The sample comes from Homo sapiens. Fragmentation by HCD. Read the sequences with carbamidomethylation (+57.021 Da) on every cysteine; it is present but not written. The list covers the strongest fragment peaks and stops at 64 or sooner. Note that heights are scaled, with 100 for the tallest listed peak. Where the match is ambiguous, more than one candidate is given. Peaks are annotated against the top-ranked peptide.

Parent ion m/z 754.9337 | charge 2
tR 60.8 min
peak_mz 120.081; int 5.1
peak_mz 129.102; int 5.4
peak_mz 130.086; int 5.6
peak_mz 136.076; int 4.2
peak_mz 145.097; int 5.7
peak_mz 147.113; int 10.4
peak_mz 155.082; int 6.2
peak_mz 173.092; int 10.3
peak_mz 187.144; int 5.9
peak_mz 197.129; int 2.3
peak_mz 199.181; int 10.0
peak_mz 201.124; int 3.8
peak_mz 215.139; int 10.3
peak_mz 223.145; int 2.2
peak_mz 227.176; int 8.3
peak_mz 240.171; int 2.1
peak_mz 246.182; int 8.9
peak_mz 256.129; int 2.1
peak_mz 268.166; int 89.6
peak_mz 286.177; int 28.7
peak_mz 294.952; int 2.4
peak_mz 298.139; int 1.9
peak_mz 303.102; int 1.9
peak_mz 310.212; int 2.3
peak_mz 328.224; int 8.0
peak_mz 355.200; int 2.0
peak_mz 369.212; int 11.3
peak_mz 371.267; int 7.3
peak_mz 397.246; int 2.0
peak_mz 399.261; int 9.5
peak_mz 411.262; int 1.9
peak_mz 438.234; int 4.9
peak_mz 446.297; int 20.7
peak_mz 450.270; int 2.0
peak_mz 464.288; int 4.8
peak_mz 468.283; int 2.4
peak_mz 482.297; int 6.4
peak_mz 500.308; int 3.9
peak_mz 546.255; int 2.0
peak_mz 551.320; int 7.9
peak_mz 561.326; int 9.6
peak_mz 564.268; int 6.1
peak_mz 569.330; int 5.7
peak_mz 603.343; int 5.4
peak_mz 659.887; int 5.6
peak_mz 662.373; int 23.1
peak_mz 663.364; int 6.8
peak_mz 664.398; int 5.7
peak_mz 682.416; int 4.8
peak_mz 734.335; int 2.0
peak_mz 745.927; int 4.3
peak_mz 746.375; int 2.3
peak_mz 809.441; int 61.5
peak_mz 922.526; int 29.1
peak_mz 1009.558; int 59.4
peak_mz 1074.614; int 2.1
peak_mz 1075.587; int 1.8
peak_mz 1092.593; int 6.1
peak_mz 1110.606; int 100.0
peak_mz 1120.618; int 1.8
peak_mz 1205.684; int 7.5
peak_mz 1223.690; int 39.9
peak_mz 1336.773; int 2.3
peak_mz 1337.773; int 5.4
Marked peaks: y1 +K (147.11), y2 +V (246.18), y4 +SL (446.30), y5 +D (561.33), y6 +T (662.37), y7 +F (809.44), y8 +L (922.53), y9 +S (1009.56), y10 +T (1110.61), y11 +L (1223.69), y12 +I (1336.77), b2 +AT (173.09), b3 +I (286.18), b4 +L (399.26), b5 +T (500.31), y1-H2O (129.10), y1-NH3 (130.09), y10-H2O (1092.59), y11-H2O (1205.68), y11-H2O++ (603.34), y12-H2O++ (659.89), b2-H2O (155.08), b3-H2O (268.17), b5-H2O (482.30), b6-H2O (569.33), b7-H2O (682.42), a2 (145.10), a4 (371.27), precursor-H2O++ (745.93), TI-CO internal (187.14), TI-H2O internal (197.13), IL-CO internal (199.18), SL internal (201.12), TI internal (215.14), IL internal (227.18), TIL-H2O internal (310.21), TIL internal (328.22), imm F (120.08)
Candidate: ATILTSLFTDSLVK (confidence 99%)
Molecular formula: C69H117N15O22
Calculated monoisotopic mass: 1507.8498 Da
Intensity explained: 87%
Bonds covered: 11 of 13
Protein's organism: Homo sapiens
Order not shown by the fragments: A1-T2, S11-L12